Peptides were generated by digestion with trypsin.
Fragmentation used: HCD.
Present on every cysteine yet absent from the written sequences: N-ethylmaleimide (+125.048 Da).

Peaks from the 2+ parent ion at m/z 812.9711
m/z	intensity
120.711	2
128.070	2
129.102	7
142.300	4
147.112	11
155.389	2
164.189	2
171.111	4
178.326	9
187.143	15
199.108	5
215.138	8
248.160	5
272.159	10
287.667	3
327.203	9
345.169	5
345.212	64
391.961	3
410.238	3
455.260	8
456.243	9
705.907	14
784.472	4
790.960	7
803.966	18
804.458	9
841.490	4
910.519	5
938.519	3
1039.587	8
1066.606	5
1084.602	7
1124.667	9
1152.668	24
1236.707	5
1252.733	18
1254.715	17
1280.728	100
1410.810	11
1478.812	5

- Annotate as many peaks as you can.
  129.102 is y1-H2O+, 147.112 is y1+, 171.111 is int. LG, 187.143 is a2+, 199.108 is int. PT, 215.138 is b2+, 248.160 is y2+, 272.159 is b3+, 327.203 is y3-H2O+, 345.212 is y3+, 410.238 is b5-H2O+, 455.260 is y4-H2O+, 456.243 is y4-NH3+, 705.907 is y14++, 784.472 is b8+, 803.966 is p-H2O++, 804.458 is p-NH3++, 1039.587 is b11+, 1066.606 is y10-H2O+, 1084.602 is y10+, 1152.668 is b12+, 1236.707 is y12-H2O+, 1252.733 is a13+, 1254.715 is y12+, 1280.728 is b13+, 1410.810 is y14+, 1478.812 is b15+

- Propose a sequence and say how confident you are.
  - TLGVGISRPSAIQPTK	0.99

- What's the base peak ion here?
  That's b13+ at m/z 1280.728, in other words the first 13 residues (TLGVGISRPSAIQ), charge 1+.

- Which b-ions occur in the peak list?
  b2, b3, b8, b11, b12, b13 and b15.

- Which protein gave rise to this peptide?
  Isocitrate dehydrogenase [NAD] subunit 1, mitochondrial (Rt10032_c07g3058, A0A511KF91, Rhodotorula toruloides), residues 21 to 36 (other genes whose proteins hold it: 3).

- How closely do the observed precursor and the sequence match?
  The theoretical m/z is 812.9727, which gives an error of -1.9 ppm.